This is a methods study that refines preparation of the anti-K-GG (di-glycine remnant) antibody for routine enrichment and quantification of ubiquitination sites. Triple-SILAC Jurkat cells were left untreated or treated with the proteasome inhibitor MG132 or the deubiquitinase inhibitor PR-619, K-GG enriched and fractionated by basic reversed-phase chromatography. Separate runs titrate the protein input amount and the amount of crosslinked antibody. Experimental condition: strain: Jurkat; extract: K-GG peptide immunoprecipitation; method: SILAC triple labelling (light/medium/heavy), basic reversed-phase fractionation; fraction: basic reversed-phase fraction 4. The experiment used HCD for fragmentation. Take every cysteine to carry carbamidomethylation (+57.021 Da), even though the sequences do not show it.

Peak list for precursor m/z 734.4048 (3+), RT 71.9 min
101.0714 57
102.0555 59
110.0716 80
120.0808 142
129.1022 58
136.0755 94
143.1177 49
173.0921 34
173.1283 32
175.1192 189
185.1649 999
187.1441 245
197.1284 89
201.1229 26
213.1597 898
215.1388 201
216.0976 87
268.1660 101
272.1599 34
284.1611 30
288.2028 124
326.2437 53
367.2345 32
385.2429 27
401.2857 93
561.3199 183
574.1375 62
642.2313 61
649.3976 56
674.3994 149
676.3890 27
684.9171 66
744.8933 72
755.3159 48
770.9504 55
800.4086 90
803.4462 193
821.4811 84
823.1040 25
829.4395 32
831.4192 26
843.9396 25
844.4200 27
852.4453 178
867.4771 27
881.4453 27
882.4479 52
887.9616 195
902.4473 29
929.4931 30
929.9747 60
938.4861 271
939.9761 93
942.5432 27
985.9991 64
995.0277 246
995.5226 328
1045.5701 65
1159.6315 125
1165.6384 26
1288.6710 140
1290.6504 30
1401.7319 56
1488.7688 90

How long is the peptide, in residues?
Number of residues: 19.

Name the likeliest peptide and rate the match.
#1 LVITASQSLENKELCILRN | 99%

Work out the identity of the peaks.
  185.1649 a(2)
  213.1597 b(2)
  995.5226 y(17)++ iso1
  938.4861 y(16)++
  995.0277 y(17)++
  187.1441 int IT-CO
  215.1388 int IT
  887.9616 y(15)++
  852.4453 y(14)++
  1288.6710 y(10)
  1159.6315 y(9)
  800.4086 y(13)-NH3++
  1488.7688 y(12)
  197.1284 int IT-H2O
  216.0976 int SQ
  744.8933 y(12)++
  1045.5701 y(8)
  929.9747 y(16)-NH3++
  102.0555 immonium E
  101.0714 immonium Q
  1401.7319 y(11)
  326.2437 b(3)
  173.0921 int TA
  173.1283 int SL-CO
  929.4931 y(16)-H2O++
  385.2429 int VITA
  201.1229 int SL
  843.9396 b(15)++

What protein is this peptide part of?
DNA replication ATP-dependent helicase/nuclease DNA2 (DNA2, P51530), residues 66 to 84.

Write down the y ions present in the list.
y8, y9, y10, y11, y12, y14, y15, y16 and y17.

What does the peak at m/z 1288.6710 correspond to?
The annotation at m/z 1288.6710 is y(10), which stands for the last 10 residues (ENKELCILRN), charge 1+.